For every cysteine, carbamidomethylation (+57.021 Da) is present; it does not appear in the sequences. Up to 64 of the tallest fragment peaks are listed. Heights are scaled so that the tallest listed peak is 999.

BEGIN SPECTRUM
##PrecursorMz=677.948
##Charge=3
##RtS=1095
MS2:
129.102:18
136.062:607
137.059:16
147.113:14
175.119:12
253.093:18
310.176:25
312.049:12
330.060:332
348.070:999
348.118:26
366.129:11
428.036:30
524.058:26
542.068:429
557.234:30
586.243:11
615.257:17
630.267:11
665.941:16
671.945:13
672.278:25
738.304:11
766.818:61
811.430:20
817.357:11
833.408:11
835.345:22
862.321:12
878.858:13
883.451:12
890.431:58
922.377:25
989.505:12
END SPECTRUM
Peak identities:
m/z 175.119: y1 +R
m/z 630.267: y10++
m/z 738.304: y12++ +TD
m/z 766.818: y13++ +G
m/z 835.345: y14++ +H
m/z 878.858: y15++ +S
m/z 586.243: y15+++
m/z 922.377: y16++ +S
m/z 615.257: y16+++
m/z 557.234: b6
m/z 671.945: parent-H2O+++
m/z 672.278: parent-NH3+++
Sequence: STSSHGTDEMESSSYRDR (prob. 0.90)
Calculated mass: 2030.8236 Da
Matched intensity: 8%
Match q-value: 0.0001
From protein: PHD finger protein 6 (Phf6, Q9D4J7)
Precursor neutral mass: 2030.822 Da

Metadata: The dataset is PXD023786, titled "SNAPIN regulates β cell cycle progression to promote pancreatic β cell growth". The sample comes from Mus musculus. Sample details: strain: Min6; material: pancreatic beta cell line cells; treatment: anti-Flag pull-down; extract: Flag immunoprecipitation eluate. Proteolytic enzyme: trypsin. Spectra from Orbitrap Fusion Lumos, fragmentation method HCD.